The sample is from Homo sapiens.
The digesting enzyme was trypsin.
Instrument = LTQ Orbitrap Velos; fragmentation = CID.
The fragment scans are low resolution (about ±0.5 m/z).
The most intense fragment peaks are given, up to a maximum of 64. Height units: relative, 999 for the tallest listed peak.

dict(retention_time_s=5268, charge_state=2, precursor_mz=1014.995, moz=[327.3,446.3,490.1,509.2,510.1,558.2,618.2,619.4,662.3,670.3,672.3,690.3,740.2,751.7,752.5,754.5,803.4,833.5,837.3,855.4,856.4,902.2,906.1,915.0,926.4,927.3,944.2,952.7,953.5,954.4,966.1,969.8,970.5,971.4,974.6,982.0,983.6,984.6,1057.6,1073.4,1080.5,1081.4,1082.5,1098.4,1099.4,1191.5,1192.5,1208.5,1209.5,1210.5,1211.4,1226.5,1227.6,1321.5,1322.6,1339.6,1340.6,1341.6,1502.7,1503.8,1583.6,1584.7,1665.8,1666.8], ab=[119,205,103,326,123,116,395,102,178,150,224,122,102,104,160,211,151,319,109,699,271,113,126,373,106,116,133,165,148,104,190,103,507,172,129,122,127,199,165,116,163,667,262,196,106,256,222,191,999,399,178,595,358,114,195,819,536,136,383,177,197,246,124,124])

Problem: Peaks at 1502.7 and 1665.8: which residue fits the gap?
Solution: The two peaks differ by 163.1; this matches tyrosine (Y), residue mass 163.1.

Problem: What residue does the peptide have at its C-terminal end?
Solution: K (lysine).

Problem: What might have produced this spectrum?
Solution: SLYYYIQQDTK[Label:13C(6)15N(2)]GDYQK[Label:13C(6)15N(2)]
Reliability: firm, 99%

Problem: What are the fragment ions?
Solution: 1209.5 is y10-NH3 | 1339.6 is y11 | 855.4 is y7 | 1081.4 is y9-NH3 | 1226.5 is y10 | 1340.6 is y11 M+1 | 970.5 is y8 | 1210.5 is y10-NH3 M+1 | 618.2 is y5 | 1502.7 is y12 | 915.0 is y14++ | 1227.6 is y10 M+1 | 509.2 is b4-H2O | 833.5 is y13++ | 856.4 is y7 M+1 | 1082.5 is y9-NH3 M+1 | 672.3 is b5-H2O | 446.3 is y3 | 1583.6 is b13 | 1098.4 is y9 | 1322.6 is y11-NH3 | 1208.5 is y10-H2O | 662.3 is a5 | 1503.8 is y12 M+1 | 1080.5 is y9-H2O | 803.4 is b6 | 670.3 is y11++ | 1666.8 is y13 M+1 | 1665.8 is y13 | 510.1 is b4-H2O M+1 | 690.3 is b5 | 837.3 is y7-H2O | 1099.4 is y9 M+1 | 619.4 is y5 M+1

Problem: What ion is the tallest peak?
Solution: m/z 1209.5, ion y10-NH3, the last 10 residues (QQDTKGDYQK), charge 1+ after loss of ammonia.